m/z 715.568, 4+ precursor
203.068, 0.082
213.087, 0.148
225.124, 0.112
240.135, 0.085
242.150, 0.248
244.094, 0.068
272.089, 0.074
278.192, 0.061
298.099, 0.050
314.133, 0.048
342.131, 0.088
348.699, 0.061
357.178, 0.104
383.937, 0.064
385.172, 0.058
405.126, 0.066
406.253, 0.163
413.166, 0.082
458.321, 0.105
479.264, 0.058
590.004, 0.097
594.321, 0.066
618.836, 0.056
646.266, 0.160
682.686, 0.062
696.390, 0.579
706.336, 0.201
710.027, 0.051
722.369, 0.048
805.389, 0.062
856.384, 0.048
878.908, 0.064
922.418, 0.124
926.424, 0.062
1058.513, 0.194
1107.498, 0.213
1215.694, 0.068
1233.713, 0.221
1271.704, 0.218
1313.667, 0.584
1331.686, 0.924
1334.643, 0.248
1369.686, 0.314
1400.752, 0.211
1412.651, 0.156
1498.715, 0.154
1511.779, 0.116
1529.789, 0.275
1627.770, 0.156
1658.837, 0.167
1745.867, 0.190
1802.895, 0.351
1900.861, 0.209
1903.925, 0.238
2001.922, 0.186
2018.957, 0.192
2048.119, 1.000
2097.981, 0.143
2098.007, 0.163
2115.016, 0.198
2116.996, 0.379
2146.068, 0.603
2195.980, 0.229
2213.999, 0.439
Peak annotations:
278.19 y2+ +PR[Label:13C(6)]
696.39 y6+
348.70 y6++
1369.69 y12+
1498.72 y13+ +E
1627.77 y14+ +E
878.91 y15++ +E
922.42 y16++ +S
1900.86 y17+ +G
2001.92 y18+ +T
2214.00 y20+ +PD
1107.50 y20++
242.15 b2+ +LQ
357.18 b3+ +D
646.27 b6+ +SSD
1271.70 y12-H3PO4+
1400.75 y13-H3PO4+
1529.79 y14-H3PO4+
805.39 y14-H2O++
1658.84 y15-H3PO4+
1745.87 y16-H3PO4+
1802.90 y17-H3PO4+
1903.93 y18-H3PO4+
2018.96 y19-H3PO4+
2195.98 y20-H2O+
1058.51 y20-H3PO4++
225.12 b2-NH3+
203.07 internal DS
213.09 internal DP
244.09 internal QD
314.13 internal PDT
405.13 internal DSSD
Sequence: LQDSSDPDTGSEEEGSSR[Label:13C(6)]LS[Phospho]PPHSPR[Label:13C(6)]
Match confidence: 0.60
Runners-up: LQDSSDPDTGSEEEGS[Phospho]SR[Label:13C(6)]LSPPHSPR[Label:13C(6)] (confidence 0.20); LQDSSDPDTGSEEEGSS[Phospho]R[Label:13C(6)]LSPPHSPR[Label:13C(6)] (confidence 0.15)
Too few site-determining ions to place the modification firmly.
Taxon: Homo sapiens
Observed mass: 2858.243 Da

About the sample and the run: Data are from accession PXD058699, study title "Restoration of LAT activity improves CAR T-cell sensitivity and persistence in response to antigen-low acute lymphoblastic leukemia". Material from Homo sapiens was analysed. The digestion used trypsin. Mass spectrometer: Q Exactive HF-X. Fragments with a clear isotope pattern were recalculated as singly charged ions.